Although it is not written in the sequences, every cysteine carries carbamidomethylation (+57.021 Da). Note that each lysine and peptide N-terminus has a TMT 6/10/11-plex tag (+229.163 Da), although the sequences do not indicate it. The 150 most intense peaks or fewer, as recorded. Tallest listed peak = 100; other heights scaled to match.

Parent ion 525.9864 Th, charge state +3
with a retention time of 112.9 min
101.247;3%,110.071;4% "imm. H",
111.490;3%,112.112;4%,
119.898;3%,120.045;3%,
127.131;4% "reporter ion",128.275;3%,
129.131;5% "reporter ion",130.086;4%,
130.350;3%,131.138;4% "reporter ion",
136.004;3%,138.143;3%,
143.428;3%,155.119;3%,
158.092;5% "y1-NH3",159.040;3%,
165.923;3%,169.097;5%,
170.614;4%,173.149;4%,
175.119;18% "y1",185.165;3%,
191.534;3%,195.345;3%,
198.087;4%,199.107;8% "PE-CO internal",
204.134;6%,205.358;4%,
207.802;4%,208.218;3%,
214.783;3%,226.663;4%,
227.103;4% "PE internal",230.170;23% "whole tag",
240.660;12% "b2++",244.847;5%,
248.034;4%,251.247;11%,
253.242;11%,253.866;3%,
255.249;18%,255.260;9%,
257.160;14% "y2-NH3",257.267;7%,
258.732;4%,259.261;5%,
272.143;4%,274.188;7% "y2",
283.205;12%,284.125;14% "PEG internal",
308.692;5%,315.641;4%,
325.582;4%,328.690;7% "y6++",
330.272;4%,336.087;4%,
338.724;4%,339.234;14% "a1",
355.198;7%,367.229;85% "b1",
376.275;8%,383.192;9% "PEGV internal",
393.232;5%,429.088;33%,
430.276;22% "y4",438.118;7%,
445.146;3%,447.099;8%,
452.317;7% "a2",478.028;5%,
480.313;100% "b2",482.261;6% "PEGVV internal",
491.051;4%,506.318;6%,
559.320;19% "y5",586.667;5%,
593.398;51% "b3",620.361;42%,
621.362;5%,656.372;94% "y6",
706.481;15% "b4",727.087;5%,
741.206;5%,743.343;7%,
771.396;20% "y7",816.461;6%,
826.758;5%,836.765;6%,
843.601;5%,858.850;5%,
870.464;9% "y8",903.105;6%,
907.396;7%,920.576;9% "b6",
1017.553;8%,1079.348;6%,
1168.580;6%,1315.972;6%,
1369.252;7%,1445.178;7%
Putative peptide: HLLLVDPEGVVR (0.99)
Mods: only the fixed ones
Calculated monoisotopic mass: 1574.9347 Da
Matched intensity: 57%
Bonds covered: 10 of 11
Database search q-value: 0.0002
Stretches of unproven order: G9-V10

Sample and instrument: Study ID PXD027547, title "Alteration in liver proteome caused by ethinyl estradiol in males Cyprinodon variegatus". The origin of the sample is Cyprinodon variegatus. Sample conditions: run type: fraction series; material: liver; sex: male; TMT mix: 5 ethinyl estradiol 100 ng/L pools and 5 solvent control (DMSO) pools; time: 7 days exposure. The peptides come from proteins digested with trypsin. Instrument used: LTQ Orbitrap Elite.